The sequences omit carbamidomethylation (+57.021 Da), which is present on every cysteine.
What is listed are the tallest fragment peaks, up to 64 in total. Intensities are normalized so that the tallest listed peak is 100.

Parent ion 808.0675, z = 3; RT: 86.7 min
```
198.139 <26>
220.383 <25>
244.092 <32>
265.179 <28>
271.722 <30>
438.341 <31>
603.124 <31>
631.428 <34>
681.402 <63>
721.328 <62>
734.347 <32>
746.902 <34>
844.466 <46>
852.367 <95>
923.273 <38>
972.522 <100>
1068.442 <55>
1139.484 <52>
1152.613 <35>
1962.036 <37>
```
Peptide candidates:
- RIPSAVGYQPTLATDMGTMQER 90%
Modified residues: none; Chemical formula: C102H168N30O34S2; Monoisotopic mass: 2421.1781 Da; Precursor mass error: +1.1 ppm; Matched intensity: 57%; Neutral mass: 2421.181 Da; Specificity: one end was not made by the enzyme; Order not fixed by the main ion series: R1-G7, P10-L12, T14-D15, G17-R22
Ion assignments:
721.328 → y6
852.367 → y7
1068.442 → y9
1139.484 → y10
681.402 → b7
844.466 → b8
972.522 → b9
1152.613 → b11-H2O

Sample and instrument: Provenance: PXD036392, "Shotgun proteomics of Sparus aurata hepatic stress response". Source species: Sparus aurata. Recorded for this sample: material: liver; trial: net handling; time: 45 days. Proteolysis: trypsin. Measured on Q Exactive.